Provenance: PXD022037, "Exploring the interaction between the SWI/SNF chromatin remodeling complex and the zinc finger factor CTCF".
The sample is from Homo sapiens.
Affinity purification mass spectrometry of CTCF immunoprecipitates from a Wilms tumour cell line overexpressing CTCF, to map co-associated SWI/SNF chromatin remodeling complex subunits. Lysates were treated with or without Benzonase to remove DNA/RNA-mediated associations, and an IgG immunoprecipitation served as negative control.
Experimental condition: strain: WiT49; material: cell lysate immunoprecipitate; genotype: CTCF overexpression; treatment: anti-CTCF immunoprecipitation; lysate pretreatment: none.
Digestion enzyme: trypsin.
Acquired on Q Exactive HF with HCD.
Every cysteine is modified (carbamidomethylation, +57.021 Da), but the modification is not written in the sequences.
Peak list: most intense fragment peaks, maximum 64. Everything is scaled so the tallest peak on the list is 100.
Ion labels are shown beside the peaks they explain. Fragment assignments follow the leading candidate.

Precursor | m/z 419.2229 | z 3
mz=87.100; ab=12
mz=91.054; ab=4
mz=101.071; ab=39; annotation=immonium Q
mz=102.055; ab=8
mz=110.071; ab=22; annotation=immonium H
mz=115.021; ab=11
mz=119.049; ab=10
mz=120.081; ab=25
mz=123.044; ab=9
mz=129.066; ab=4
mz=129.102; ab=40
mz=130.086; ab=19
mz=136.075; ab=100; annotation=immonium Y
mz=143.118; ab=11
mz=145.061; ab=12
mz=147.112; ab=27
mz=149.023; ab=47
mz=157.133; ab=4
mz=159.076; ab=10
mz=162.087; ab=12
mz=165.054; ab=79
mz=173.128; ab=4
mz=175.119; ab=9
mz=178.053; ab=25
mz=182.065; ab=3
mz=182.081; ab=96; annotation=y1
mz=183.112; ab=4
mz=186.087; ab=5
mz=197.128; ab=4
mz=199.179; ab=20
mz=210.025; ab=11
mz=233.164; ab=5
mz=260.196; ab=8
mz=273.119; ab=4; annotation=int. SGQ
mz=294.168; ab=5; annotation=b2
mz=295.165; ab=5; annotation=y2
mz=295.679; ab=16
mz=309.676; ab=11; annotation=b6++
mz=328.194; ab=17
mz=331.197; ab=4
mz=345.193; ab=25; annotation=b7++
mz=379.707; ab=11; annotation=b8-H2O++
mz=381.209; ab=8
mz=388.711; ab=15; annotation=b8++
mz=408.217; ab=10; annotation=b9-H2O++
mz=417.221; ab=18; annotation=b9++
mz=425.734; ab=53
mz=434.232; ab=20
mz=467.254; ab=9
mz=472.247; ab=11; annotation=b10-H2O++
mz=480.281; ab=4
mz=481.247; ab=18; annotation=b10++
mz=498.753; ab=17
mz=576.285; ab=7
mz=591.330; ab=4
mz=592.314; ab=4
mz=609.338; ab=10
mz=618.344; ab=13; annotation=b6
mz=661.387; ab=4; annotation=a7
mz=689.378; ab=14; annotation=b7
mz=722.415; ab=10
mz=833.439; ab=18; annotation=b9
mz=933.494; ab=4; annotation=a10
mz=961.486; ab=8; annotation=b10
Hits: {"HRGPGLASGQLY": "firm, 99%"}
Modifications: none; Calculated mass: 1254.6469 Da; Explained intensity: 42%; Protein: Zinc finger protein ubi-d4 (DPF2, Q92785); Residues: 61-72; Observed mass: 1254.647 Da; Specificity: one end was not made by the enzyme; Order not fixed by the main ion series: H1-R2, G3-L6